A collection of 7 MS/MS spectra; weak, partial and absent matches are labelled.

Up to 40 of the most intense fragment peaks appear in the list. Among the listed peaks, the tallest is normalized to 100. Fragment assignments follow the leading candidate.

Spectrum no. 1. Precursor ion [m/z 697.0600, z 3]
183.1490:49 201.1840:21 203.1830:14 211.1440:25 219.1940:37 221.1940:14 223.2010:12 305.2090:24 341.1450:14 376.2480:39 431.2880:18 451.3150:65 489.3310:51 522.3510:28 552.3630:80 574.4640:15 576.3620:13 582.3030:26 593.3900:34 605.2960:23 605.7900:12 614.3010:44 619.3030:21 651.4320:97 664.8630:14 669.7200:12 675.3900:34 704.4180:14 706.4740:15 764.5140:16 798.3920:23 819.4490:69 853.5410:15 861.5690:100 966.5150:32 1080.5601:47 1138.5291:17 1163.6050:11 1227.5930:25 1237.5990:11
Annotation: 451.3150 is y1 +K[iTRAQ8plex], 552.3630 is y2 +T, 651.4320 is y3 +V, 764.5140 is y4 +I, 861.5690 is y5 +P, 431.2880 is y5 2+, 376.2480 is b1 +[iTRAQ8plex]-A, 489.3310 is b2 +L, 576.3620 is b3 +S, 704.4180 is b4 +Q, 819.4490 is b5 +D, 966.5150 is b6 +F, 1080.5601 is b7 +N, 1227.5930 is b8 +M[Oxidation], 675.3900 is p-CH4SO 3+, 183.1490 is int(PI-CO), 211.1440 is int(PI), 305.2090 is tag ion
Best candidate: [iTRAQ8plex]-ALSQDFNM[Oxidation]PIVTK[iTRAQ8plex] with an M+1 precursor
Posterior probability: 0.99

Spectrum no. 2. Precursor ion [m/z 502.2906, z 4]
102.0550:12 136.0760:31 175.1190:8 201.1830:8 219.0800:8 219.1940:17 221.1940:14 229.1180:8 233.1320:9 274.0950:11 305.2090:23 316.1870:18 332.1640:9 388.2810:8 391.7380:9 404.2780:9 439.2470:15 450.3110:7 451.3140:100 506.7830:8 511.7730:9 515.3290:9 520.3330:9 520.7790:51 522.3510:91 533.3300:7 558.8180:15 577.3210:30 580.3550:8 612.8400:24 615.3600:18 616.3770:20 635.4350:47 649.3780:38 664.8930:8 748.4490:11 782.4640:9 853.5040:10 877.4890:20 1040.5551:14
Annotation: 451.3140 is y1 +K[iTRAQ8plex], 522.3510 is y2 +A, 635.4350 is y3 +L, 782.4640 is y4 +M[Oxidation], 391.7380 is y4 2+, 853.5040 is y5 +A, 520.3330 is b2 +K[iTRAQ8plex]S, 649.3780 is b3 +E, 748.4490 is b4 +V, 877.4890 is b5 +E, 439.2470 is b5 2+, 1040.5551 is b6 +Y, 520.7790 is b6 2+, 577.3210 is b7 2+ +L, 612.8400 is b8 2+ +A, 316.1870 is b3-H2O 2+, 511.7730 is b6-H2O 2+, 219.0800 is int(AM[Oxidation]), 229.1180 is int(EV), 332.1640 is int(LAM[Oxidation]), 102.0550 is immonium E, 136.0760 is immonium Y, 305.2090 is tag ion
Best candidate: K[iTRAQ8plex]SEVEYLAM[Oxidation]LAK[iTRAQ8plex]
Posterior probability: 0.80
Other contenders: [iTRAQ8plex]-KSEVEYLAM[Oxidation]LAK[iTRAQ8plex] (confidence 0.20)

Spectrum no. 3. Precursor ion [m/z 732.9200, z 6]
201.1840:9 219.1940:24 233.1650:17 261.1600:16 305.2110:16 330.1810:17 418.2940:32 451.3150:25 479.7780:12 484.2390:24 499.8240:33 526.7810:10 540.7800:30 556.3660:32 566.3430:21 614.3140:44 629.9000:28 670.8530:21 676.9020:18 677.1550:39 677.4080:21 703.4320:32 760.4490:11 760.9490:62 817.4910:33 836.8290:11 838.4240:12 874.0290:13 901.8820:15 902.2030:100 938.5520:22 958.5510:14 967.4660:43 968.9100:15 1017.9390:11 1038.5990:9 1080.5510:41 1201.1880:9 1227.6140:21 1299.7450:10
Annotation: 451.3150 is y1 +K[iTRAQ8plex], 566.3430 is y2 +D, 499.8240 is y3 2+ +K[iTRAQ8plex], 556.3660 is y4 2+ +L, 629.9000 is y5 2+ +F, 703.4320 is y6 2+ +F, 760.9490 is y7 2+ +D, 817.4910 is y8 2+ +I, 874.0290 is y9 2+ +I, 938.5520 is y10 2+ +E, 1038.5990 is y12 2+ +EA, 836.8290 is y13 3+ +K[iTRAQ8plex], 902.2030 is y15 3+ +PV, 968.9100 is y17 3+ +SL, 1017.9390 is y18 3+ +F, 418.2940 is b1 +[iTRAQ8plex]-I, 838.4240 is b5, 967.4660 is b6 +E, 1080.5510 is b7 +I, 1227.6140 is b8 +F, 233.1650 is int(IF-CO), 261.1600 is int(IF), 958.5510 is int(PVK[iTRAQ8plex]EAE), 305.2110 is tag ion
Best candidate: [iTRAQ8plex]-IGSM[Oxidation]EEIFLFSLPVK[iTRAQ8plex]EAEIIDFFLK[iTRAQ8plex]DK[iTRAQ8plex] with an M+1 precursor
Posterior probability: 0.99

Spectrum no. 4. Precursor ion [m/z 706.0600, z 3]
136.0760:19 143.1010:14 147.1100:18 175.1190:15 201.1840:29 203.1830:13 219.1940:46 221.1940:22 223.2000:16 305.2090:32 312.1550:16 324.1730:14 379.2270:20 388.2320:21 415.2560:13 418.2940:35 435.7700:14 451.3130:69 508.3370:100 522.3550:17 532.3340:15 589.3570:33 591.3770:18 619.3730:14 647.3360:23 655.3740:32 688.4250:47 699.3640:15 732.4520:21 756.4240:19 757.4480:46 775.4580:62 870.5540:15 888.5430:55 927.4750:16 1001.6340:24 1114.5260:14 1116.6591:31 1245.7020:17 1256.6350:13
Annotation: 451.3130 is y1 +K[iTRAQ8plex], 508.3370 is y2 +G, 655.3740 is y3 +M[Oxidation], 756.4240 is y4 +T, 1114.5260 is y7 +DEN, 418.2940 is b1 +[iTRAQ8plex]-L, 532.3340 is b2 +N, 589.3570 is b3 +G, 688.4250 is b4 +V, 775.4580 is b5 +S, 888.5430 is b6 +L, 1001.6340 is b7 +L, 1116.6591 is b8 +D, 1245.7020 is b9 +E, 591.3770 is y3-CH4SO, 757.4480 is b5-H2O, 305.2090 is tag ion
Best candidate: [iTRAQ8plex]-LNGVSLLDENTM[Oxidation]GK[iTRAQ8plex] with an M+1 precursor
Posterior probability: 0.99

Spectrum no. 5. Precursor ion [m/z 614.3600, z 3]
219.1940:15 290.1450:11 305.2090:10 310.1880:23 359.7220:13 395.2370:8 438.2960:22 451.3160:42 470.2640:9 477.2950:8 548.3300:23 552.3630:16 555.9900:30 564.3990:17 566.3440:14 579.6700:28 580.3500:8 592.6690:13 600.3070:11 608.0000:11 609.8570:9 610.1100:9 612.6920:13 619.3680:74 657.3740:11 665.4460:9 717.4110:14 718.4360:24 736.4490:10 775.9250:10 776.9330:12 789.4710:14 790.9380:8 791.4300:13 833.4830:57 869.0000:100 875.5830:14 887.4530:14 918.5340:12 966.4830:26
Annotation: 451.3160 is y1 +K[iTRAQ8plex], 552.3630 is y2 +T, 665.4460 is y3 +L, 875.5830 is y5 +PL, 438.2960 is y5 2+, 966.4830 is b6, 305.2090 is tag ion
Best candidate: [iTRAQ8plex]-SM[Oxidation]LDAQPLLTK[iTRAQ8plex]
Posterior probability: 0.60

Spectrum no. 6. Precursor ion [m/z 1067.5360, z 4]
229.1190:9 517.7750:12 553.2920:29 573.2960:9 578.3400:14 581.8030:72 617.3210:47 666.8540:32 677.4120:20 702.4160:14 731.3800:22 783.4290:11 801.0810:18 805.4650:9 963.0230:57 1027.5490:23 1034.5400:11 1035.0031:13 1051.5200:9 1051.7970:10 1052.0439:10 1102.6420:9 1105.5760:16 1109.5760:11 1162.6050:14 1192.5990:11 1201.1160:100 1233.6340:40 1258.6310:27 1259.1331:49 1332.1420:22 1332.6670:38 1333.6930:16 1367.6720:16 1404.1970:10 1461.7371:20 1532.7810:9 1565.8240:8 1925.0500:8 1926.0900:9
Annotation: 702.4160 is y3 +HNK[iTRAQ8plex], 1102.6420 is y7, 783.4290 is y11 2+, 1925.0500 is y14 +PYV, 963.0230 is y14 2+, 1027.5490 is y15 2+ +E, 1201.1160 is y18 2+ +PSY, 801.0810 is y18 3+, 1258.6310 is y19 2+ +D, 1332.1420 is y20 2+ +M[Oxidation], 1367.6720 is y21 2+ +A, 578.3400 is b3 +[iTRAQ8plex]-SSV, 677.4120 is b4 +V, 805.4650 is b6 +GA, 1034.5400 is b8 +ND, 1105.5760 is b9 +A, 1162.6050 is b10 +G, 1233.6340 is b11 +A, 1461.7371 is b13 +VE, 1532.7810 is b14 +A, 1192.5990 is y18-NH3 2+, 229.1190 is int(VE), 1259.1331 is y19 2+ isotope
Best candidate: [iTRAQ8plex]-SSVVGANDAGAVEAAM[Oxidation]DPSYEPYVYATQSSLIHNK[iTRAQ8plex] with an M+1 precursor
Posterior probability: 0.99

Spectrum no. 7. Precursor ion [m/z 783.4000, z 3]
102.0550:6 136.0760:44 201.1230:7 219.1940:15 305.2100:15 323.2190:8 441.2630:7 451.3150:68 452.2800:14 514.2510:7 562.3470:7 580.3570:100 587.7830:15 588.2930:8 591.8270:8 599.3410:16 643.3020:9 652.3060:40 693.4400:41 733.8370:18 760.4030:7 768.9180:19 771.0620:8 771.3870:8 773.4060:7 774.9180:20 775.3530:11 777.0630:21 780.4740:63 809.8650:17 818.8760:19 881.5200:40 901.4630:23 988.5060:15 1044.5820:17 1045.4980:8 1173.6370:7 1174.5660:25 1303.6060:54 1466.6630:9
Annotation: 451.3150 is y1 +K[iTRAQ8plex], 580.3570 is y2 +E, 693.4400 is y3 +L, 780.4740 is y4 +S, 881.5200 is y5 +T, 441.2630 is y5 2+, 1044.5820 is y6 +Y, 1173.6370 is y7 +E, 452.2800 is b1 +[iTRAQ8plex]-F, 599.3410 is b2 +F, 773.4060 is b4 +SS, 901.4630 is b5 +Q, 988.5060 is b6 +S, 1174.5660 is b8 +GE, 1303.6060 is b9 +E, 1466.6630 is b10 +Y, 562.3470 is y2-H2O, 777.0630 is p-H2O 3+, 201.1230 is int(SL), 102.0550 is immonium E, 136.0760 is immonium Y, 305.2100 is tag ion
Best candidate: [iTRAQ8plex]-FFSSQSGEEYTSLEK[iTRAQ8plex] with an M+1 precursor
Posterior probability: 0.99

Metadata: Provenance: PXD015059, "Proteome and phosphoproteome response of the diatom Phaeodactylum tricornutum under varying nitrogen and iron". Species of origin: Phaeodactylum tricornutum. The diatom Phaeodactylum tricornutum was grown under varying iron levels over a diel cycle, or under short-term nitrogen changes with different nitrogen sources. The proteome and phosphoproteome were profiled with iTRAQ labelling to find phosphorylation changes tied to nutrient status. enzyme=trypsin. The peptides were measured on LTQ Orbitrap Velos.